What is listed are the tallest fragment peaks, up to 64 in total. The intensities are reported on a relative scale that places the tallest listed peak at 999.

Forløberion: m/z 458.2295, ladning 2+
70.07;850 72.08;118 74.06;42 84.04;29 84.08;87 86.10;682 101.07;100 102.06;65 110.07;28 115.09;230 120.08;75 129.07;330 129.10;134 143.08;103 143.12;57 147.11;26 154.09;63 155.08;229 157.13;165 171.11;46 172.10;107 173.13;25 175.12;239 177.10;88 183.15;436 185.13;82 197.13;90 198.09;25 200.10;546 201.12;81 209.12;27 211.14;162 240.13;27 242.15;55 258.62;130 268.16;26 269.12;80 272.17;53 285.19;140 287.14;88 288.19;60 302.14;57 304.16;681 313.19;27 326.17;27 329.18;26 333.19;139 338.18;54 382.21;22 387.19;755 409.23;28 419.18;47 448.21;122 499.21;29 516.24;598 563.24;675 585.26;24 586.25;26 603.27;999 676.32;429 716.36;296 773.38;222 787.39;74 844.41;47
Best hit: AGALSPDER [99%]
Chemical formula: C37H62N12O15
Intensity explained: 57%
Bond coverage: 8 of 8
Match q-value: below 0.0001
Protein: HNH endonuclease (RAM_47330, A0A9R0PBN2)
Taxon: Amycolatopsis mediterranei
Observed mass: 914.444 Da
Identified fragments: y1 at 175.12; y2 at 304.16; y3 at 419.18; y4 at 516.24; y4 2+ at 258.62; y5 at 603.27; y5 2+ at 302.14; y6 at 716.36; y7 at 787.39; y8 at 844.41; b2 at 129.07; b3 at 200.10; b4 at 313.19; y2-NH3 at 287.14; y4-NH3 at 499.21; y5-H2O at 585.26; y5-NH3 at 586.25; b5-H2O at 382.21; a2 at 101.07; a4 at 285.19; int AL-CO at 157.13; int LS-CO at 173.13; int AL at 185.13; int LS at 201.12; int GAL at 242.15; int GALS at 329.18; immonium P at 70.07; immonium E-H2O at 84.04; immonium L/I at 86.10; immonium E at 102.06
Another precursor seems to contribute: AAPLDDASR, 2+, precursor 458.23. Ions: b2 at 143.08; b3 at 240.13; y3 at 333.19; y4 at 448.21; y5 at 563.24; y6 at 676.32; y7 at 773.38

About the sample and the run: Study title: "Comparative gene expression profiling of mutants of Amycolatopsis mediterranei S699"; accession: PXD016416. Taxon: Amycolatopsis mediterranei S699. Experimental condition: material: cells. Digestion of the proteins employed trypsin. Instrument for these spectra: Q Exactive.